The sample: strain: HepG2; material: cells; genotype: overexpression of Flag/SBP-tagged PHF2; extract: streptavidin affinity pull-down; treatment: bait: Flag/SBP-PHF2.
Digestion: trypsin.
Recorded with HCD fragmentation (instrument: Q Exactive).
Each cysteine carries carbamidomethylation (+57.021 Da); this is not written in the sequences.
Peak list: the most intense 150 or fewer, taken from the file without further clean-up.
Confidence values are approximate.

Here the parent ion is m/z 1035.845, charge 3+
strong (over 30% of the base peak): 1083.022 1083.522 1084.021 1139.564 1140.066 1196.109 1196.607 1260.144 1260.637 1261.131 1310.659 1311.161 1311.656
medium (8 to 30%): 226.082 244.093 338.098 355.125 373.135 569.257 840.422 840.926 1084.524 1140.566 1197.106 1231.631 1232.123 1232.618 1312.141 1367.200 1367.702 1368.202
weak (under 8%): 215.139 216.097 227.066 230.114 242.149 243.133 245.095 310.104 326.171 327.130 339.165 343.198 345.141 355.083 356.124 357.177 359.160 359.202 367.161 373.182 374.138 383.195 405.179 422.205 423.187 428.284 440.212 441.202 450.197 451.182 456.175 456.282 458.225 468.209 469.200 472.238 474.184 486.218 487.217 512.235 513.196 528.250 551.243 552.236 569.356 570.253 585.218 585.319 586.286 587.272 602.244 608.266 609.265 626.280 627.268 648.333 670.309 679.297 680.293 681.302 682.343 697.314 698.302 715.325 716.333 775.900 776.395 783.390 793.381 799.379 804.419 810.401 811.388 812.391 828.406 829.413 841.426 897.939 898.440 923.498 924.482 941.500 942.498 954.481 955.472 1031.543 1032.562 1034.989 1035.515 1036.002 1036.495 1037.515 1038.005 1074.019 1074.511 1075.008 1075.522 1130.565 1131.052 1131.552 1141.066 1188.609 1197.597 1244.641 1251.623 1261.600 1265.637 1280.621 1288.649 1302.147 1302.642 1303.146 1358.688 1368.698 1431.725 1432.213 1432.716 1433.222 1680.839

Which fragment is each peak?
215.139 is internal-IT, 216.097 is a2, 226.082 is b2-H2O, 227.066 is b2-NH3, 230.114 is internal-TGA, 242.149 is internal-GAL, 243.133 is internal-EI, 244.093 is b2, 245.095 is b2 isotope, 339.165 is internal-NEI-H2O, 343.198 is internal-ITGA, 345.141 is a3, 355.125 is b3-H2O, 357.177 is internal-NEI, 373.135 is b3, 373.182 is internal-ESR, 374.138 is b3 isotope, 458.225 is a4, 468.209 is b4-H2O, 469.200 is b4-NH3, 486.218 is b4, 487.217 is b4 isotope, 569.257 is b5-H2O, 587.272 is b5, 626.280 is b6-H2O, 627.268 is b6-NH3, 648.333 is y6, 697.314 is b7-H2O, 698.302 is b7-NH3, 715.325 is b7, 716.333 is b7 isotope, 775.900 is y14++, 776.395 is y14++ isotope, 804.419 is y8, 810.401 is b8-H2O, 811.388 is b8-NH3, 812.391 is b8-NH3 isotope, 828.406 is b8, 829.413 is b8 isotope, 840.422 is y15++, 840.926 is y15++ isotope, 841.426 is y15++ 2nd isotope, 897.939 is y16++, 898.440 is y16++ isotope, 923.498 is b9-H2O, 924.482 is b9-NH3, 941.500 is b9, 942.498 is b9 isotope, 954.481 is y17++, 1031.543 is y10, 1074.019 is y19-H2O++, 1074.511 is y19-NH3++, 1075.008 is y19-NH3++ isotope, 1083.022 is y19++, 1083.522 is y19++ isotope, 1084.021 is y19++ 2nd isotope, 1084.524 is y19++ 3rd isotope, 1130.565 is y20-H2O++, 1131.052 is y20-NH3++, 1131.552 is y20-NH3++ isotope, 1139.564 is y20++, 1140.066 is y20++ isotope, 1140.566 is y20++ 2nd isotope, 1141.066 is y20++ 3rd isotope, 1196.109 is y21++, 1196.607 is y21++ isotope, 1197.106 is y21++ 2nd isotope, 1197.597 is y21++ 3rd isotope, 1231.631 is y22++, 1232.123 is y22++ isotope, 1232.618 is y22++ 2nd isotope, 1251.623 is y23-NH3++, 1260.144 is y23++, 1260.637 is y23++ isotope, 1261.131 is y23++ 2nd isotope, 1302.147 is y24-NH3++, 1302.642 is y24-NH3++ isotope, 1303.146 is y24-NH3++ 2nd isotope, 1310.659 is y24++, 1311.161 is y24++ isotope, 1311.656 is y24++ 2nd isotope, 1358.688 is y25-NH3++, 1367.200 is y25++, 1367.702 is y25++ isotope, 1368.202 is y25++ 2nd isotope, 1368.698 is y25++ 3rd isotope, 1431.725 is y26++

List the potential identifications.
1) ENEITGALLPCLDESRFENLGVSSLGER, 0.99

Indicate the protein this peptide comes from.
Deoxynucleoside triphosphate triphosphohydrolase SAMHD1 (SAMHD1, Q9Y3Z3), residues 70 to 97.

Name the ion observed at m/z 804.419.
m/z 804.419 corresponds to y8, i.e. the last 8 residues (GVSSLGER), charge 1+.